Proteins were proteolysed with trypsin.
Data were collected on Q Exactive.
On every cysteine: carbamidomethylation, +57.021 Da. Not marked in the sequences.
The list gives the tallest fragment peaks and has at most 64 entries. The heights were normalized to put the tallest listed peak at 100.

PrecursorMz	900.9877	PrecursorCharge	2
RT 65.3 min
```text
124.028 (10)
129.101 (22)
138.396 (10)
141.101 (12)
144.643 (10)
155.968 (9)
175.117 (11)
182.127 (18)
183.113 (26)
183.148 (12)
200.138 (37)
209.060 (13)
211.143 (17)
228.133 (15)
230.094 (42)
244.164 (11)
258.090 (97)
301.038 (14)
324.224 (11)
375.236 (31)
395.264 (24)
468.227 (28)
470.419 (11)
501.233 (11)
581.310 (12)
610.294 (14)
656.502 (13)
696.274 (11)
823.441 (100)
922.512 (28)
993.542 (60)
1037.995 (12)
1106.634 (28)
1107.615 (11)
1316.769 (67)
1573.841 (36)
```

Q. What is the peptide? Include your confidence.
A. QVPCPLLAVPVHDSLR, 0.99

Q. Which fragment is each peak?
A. 175.117 (y1), 183.148 (internal-PL-CO), 200.138 (a2), 211.143 (internal-PL), 228.133 (b2), 230.094 (internal-PC-CO), 258.090 (internal-PC), 375.236 (y3), 395.264 (internal-PLLA), 468.227 (internal-PCPL), 581.310 (internal-PCPLL), 610.294 (y5-NH3), 823.441 (y7), 922.512 (y8), 993.542 (y9), 1106.634 (y10), 1316.769 (y12), 1573.841 (y14)

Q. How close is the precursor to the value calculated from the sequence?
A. The error is -6.0 ppm relative to the theoretical m/z of 900.9931.